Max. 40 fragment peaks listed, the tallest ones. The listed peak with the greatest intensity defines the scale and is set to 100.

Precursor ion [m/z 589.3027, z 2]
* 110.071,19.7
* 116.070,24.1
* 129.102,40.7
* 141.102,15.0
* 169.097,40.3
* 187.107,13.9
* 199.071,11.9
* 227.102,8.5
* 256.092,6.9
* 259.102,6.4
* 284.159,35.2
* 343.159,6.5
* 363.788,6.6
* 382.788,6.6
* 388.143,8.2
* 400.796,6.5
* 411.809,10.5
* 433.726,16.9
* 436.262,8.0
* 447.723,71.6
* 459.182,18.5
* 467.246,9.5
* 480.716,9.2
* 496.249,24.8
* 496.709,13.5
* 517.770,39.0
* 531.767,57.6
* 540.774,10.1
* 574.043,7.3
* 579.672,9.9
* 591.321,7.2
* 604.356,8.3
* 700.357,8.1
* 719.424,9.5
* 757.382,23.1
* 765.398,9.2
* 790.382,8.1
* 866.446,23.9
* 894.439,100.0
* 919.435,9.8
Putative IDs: {"[+42.0106]-SSGNAKIGHPAP": "confident, 99%"}
Theoretical neutral mass: 1176.5887 Da; Precursor error: +1.8 ppm; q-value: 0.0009; Precursor neutral mass: 1176.591 Da
Assignments:
* 110.071,19.7 = Imm-H
* 116.070,24.1 = y1
* 129.102,40.7 = ?
* 141.102,15.0 = ?
* 169.097,40.3 = y2-H2O
* 187.107,13.9 = y2
* 199.071,11.9 = b2-H2O
* 227.102,8.5 = ?
* 256.092,6.9 = b3-H2O
* 259.102,6.4 = int. SGN
* 284.159,35.2 = y3
* 343.159,6.5 = ?
* 363.788,6.6 = ?
* 382.788,6.6 = ?
* 388.143,8.2 = b4
* 400.796,6.5 = ?
* 411.809,10.5 = ?
* 433.726,16.9 = ?
* 436.262,8.0 = int. KIGH
* 447.723,71.6 = b9^2
* 459.182,18.5 = b5
* 467.246,9.5 = ?
* 480.716,9.2 = ?
* 496.249,24.8 = b10^2
* 496.709,13.5 = ?
* 517.770,39.0 = ?
* 531.767,57.6 = b11^2
* 540.774,10.1 = ?
* 574.043,7.3 = ?
* 579.672,9.9 = ?
* 591.321,7.2 = y6
* 604.356,8.3 = ?
* 700.357,8.1 = b7
* 719.424,9.5 = ?
* 757.382,23.1 = b8
* 765.398,9.2 = ?
* 790.382,8.1 = ?
* 866.446,23.9 = a9
* 894.439,100.0 = b9
* 919.435,9.8 = ?

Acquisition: The sample is from Homo sapiens. HLA class I (W6/32) and class II (Tü39, L243) peptide complexes immunoaffinity purified from tissue; peptides analysed by reversed-phase nanoLC-MS/MS on LTQ Orbitrap, five technical replicates per sample; Proteome Discoverer search, unspecific cleavage, 5% FDR. Recorded for this sample: material: tumor tissue; clinical group: clear cell renal cell carcinoma; extract: HLA class II peptides (Tü39 and L243 immunoprecipitation). No protease was used to prepare these peptides. Spectra were recorded on LTQ Orbitrap using HCD fragmentation.